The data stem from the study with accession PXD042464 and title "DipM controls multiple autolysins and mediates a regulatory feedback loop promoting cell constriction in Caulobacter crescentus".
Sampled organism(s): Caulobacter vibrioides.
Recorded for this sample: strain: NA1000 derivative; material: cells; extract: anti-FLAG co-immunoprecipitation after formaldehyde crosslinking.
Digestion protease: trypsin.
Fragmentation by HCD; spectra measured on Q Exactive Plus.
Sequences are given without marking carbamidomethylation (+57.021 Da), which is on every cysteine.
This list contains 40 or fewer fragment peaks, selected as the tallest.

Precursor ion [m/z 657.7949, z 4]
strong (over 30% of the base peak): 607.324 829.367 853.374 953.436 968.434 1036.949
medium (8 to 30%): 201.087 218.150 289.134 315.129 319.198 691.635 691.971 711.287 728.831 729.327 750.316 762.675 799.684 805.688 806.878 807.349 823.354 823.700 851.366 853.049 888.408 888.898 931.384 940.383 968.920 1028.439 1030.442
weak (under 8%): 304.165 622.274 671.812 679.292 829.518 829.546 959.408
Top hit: AAAENVHCYGVNTCKGSSDCKTAK, probability 99%
PTMs: only the fixed ones; Molecular formula: C105H170N34O39S3; Precursor mass error: -0.8 ppm; Explained intensity: 70%; Protein match: Silver efflux pump (CCNA_03001, A0A0H3CDN1); Protein positions: 38-61; Species: Caulobacter vibrioides; Observed mass: 2627.150 Da; Order not shown by the fragments: N5-V6, G10-V11, T13-K15, G16-D19, C20-K21, A23-K24
Fragment ions: 218.150 -> y2, 319.198 -> y3, 607.324 -> y5, 304.165 -> y5^2+, 953.436 -> y9, 671.812 -> y12^2+, 728.831 -> y13^2+, 806.878 -> y15^2+, 888.408 -> y16^2+, 968.434 -> y17^2+, 1036.949 -> y18^2+, 691.635 -> y18^3+, 762.675 -> y20^3+, 805.688 -> y21^3+, 829.367 -> y22^3+, 622.274 -> y22^4+, 853.049 -> y23^3+, 853.374 -> b8, 959.408 -> y17-18^2+, 1028.439 -> y18-17^2+, 201.087 -> internal-AE, 289.134 -> internal-CK, 315.129 -> internal-AEN